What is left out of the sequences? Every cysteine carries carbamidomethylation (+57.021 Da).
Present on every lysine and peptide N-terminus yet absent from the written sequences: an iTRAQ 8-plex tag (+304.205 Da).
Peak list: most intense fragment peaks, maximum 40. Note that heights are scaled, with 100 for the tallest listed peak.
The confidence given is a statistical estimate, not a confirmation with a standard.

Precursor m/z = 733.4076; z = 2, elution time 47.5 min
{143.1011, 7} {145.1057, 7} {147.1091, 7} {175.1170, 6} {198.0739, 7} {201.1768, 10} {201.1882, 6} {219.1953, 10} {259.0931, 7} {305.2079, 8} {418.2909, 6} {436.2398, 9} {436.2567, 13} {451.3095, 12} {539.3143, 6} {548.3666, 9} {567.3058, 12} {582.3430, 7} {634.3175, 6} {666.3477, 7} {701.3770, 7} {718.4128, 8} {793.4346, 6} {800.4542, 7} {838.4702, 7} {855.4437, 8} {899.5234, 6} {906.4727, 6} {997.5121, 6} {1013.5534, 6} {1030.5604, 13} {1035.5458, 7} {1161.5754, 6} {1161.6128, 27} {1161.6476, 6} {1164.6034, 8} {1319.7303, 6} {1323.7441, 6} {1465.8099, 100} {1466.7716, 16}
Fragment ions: 175.1170 = y1 +R | 800.4542 = y8 | 899.5234 = y9 +V | 1030.5604 = y10 +M | 1465.8099 = p | 305.2079 = tag ion
Likeliest peptide: MMVVLGELGGR (prob. 90%)
Matched intensity: 33% | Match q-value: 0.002 | Residues the ladder does not order: V4-G10

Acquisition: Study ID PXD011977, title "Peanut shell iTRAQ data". Sample from Arachis hypogaea. Sample details: run type: fraction series; material: shell; extract: high-pH reversed-phase peptide fraction; itraq channels: mixed treatment conditions. Digestion protease: trypsin. MS instrument: TripleTOF 5600.